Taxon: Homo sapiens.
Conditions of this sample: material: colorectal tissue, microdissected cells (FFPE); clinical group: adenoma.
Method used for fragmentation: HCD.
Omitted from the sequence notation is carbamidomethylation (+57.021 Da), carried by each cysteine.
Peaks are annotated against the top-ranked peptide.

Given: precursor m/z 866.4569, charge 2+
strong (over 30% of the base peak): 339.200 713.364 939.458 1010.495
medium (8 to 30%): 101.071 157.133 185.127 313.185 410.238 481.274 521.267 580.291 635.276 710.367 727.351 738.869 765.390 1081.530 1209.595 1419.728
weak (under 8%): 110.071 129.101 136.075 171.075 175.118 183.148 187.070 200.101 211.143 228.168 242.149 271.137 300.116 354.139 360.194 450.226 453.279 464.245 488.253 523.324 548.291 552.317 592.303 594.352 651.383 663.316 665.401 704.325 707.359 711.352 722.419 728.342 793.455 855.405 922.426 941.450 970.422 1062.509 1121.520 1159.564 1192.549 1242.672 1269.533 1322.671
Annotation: 175.118 -> y1 +R; 360.194 -> y3 +GQ; 488.253 -> y4 +Q; 713.364 -> y7 +PGA; 939.458 -> y9 +PE; 1010.495 -> y10 +A; 1081.530 -> y11 +A; 1209.595 -> y12 +Q; 1322.671 -> y13 +L; 1419.728 -> y14 +P; 710.367 -> y14 2+; 185.127 -> b2 +AL; 313.185 -> b3 +Q; 410.238 -> b4 +P; 523.324 -> b5 +L; 651.383 -> b6 +Q; 722.419 -> b7 +A; 793.455 -> b8 +A; 922.426 -> y9-NH3; 765.390 -> y15-H2O 2+; 157.133 -> a2; 183.148 -> PL-CO internal; 200.101 -> QA internal; 211.143 -> PL internal; 242.149 -> LQ internal; 271.137 -> QAA internal; 339.200 -> LQP internal; 481.274 -> PLQAA internal; 101.071 -> immonium Q
Putative peptide: ALQPLQAAPEPGAQGQR
Confidence in the match: high
Modified residues: none; Monoisotopic mass: 1730.9064 Da; Precursor mass error: -4.1 ppm; Explained intensity: 74%; Bond coverage: 11 of 16; From protein: Zinc transporter ZIP5 (SLC39A5, Q6ZMH5); Taxon: Homo sapiens; Order taken from the database: A1-L2, P9-E10, P11-A13, G15-Q16